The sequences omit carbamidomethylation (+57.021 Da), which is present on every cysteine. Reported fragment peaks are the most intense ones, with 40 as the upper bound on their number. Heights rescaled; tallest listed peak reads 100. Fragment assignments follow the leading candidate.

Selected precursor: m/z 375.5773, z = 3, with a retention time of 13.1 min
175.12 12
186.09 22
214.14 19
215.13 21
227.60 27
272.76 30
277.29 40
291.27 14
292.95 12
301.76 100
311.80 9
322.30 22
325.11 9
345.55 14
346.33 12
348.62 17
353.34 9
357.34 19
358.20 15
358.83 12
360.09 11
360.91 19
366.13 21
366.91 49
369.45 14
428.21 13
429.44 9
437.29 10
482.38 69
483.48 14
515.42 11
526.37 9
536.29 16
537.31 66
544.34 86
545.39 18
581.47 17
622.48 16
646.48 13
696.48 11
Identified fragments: y5++ = 272.76 | b5++ = 291.27 | y6++ = 322.30 | b4 = 482.38 | b4 isotope = 483.48 | y5 = 544.34 | y5 isotope = 545.39 | b5 = 581.47 | b6 = 696.48
First choice: VRILVN[Deamidated]GKPK
Posterior probability: 60%
Lower-ranked matches: none
Observed mass: 1123.710 Da

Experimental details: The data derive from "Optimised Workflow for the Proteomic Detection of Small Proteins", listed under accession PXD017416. Species of origin: Bacillus subtilis subsp. subtilis str. 168. Sample conditions: strain: 168 trp+; material: cells (intracellular proteins); extract: Lys-C digest; method: LTQ Orbitrap Elite, CID. Fragmentation | CID. Fragment tolerance: 0.5 m/z.